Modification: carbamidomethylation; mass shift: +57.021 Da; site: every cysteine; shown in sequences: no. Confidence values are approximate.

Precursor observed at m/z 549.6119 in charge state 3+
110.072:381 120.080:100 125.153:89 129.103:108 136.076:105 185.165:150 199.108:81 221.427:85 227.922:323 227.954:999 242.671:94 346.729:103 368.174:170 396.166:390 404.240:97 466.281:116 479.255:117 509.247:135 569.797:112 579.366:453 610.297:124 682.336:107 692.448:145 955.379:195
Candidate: [-17.0265]-QFHLTDDDLLRYK (prob. 99%)
Mods: cyclisation to pyroglutamate on the N-terminus
Elemental formula: C75H111N19O23
Theoretical neutral mass: 1645.8100 Da
Error: +2.3 ppm
Share of listed intensity explained: 57%
Precursor neutral mass: 1645.814 Da
Residues the ladder does not order: Q1-H3, R11-K13
Peak labels: 466.281 (y3); 579.366 (y4); 692.448 (y5); 346.729 (y5²⁺); 404.240 (y6²⁺); 569.797 (y9²⁺); 396.166 (b3); 509.247 (b4); 610.297 (b5); 955.379 (b8); 129.103 (y1-H2O); 368.174 (a3); 110.072 (immonium H); 120.080 (immonium F); 136.076 (immonium Y)

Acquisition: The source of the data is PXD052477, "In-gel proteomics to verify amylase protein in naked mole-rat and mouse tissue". Organisms in this study: Mus musculus and Heterocephalus glaber. Sample details: extract: in-gel tryptic digest. Proteolysis was carried out with trypsin. Instrument: Orbitrap Exploris 480, HCD.